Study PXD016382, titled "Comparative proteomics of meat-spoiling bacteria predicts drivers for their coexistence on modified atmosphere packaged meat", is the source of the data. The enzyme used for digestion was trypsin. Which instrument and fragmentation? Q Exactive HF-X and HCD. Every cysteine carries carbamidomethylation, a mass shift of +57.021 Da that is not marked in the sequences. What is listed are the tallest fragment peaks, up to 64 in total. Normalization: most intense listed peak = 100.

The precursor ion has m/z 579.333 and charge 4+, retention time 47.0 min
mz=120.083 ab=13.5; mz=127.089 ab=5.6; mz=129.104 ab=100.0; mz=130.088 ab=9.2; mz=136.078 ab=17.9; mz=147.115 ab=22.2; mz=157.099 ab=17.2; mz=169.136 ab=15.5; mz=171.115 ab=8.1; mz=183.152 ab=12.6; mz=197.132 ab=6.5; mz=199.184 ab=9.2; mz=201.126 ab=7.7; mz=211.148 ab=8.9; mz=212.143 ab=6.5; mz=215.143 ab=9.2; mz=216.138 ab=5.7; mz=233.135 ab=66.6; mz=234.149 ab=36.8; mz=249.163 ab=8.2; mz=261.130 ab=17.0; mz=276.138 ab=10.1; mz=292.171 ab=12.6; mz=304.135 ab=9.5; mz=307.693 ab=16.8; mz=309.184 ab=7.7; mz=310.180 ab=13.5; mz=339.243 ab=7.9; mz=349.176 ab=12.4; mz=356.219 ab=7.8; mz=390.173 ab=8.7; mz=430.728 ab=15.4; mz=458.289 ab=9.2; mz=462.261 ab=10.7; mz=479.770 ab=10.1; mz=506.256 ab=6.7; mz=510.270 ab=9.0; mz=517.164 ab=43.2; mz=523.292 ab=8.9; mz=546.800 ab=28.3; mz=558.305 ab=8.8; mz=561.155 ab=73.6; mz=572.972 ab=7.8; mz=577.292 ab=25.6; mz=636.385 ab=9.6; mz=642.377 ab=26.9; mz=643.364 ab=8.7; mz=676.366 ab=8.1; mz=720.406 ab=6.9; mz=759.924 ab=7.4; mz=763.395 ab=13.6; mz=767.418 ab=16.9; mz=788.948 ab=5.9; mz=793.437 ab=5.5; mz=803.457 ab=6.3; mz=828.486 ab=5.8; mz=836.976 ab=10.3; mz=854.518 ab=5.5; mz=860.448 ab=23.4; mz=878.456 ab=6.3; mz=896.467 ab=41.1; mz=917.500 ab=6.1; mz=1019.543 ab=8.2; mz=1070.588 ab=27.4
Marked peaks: y1 at 147.115, y2 at 234.149, y3 at 349.176, y4 at 462.261, y5 at 577.292, y6 at 676.366, y7 at 763.395, y8 at 860.448, y8(2+) at 430.728, y10 at 1070.588, y15(2+) at 836.976, b2 at 157.099, b3 at 304.135, b6 at 642.377, y1-NH3 at 130.088, y2-H2O at 216.138, a2 at 129.104, a3 at 276.138, int(KPI) at 339.243, imm. Y at 136.078
Sequences that fit:
#1 GVM[Oxidation]KPIPTLYKPLPSVDIDSK	0.99
Mods: oxidation on M3; Elemental formula: C106H176N24O31S; Calculated monoisotopic mass: 2313.2654 Da; Intensity explained: 40%; Backbone bonds with an ion: 12 of 20; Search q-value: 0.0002; Species: Carnobacterium divergens; Neutral mass: 2313.303 Da; Order not shown by the fragments: G1-V2, K4-I6, P7-K11, P12-L13
Probably co-isolated: M[Oxidation]IEMLNVYK/2 at m/z 578.80, with b2 at 261.130, y2 at 310.180, b3 at 390.173, y4 at 523.292, y5 at 636.385, y6 at 767.418, y7 at 896.467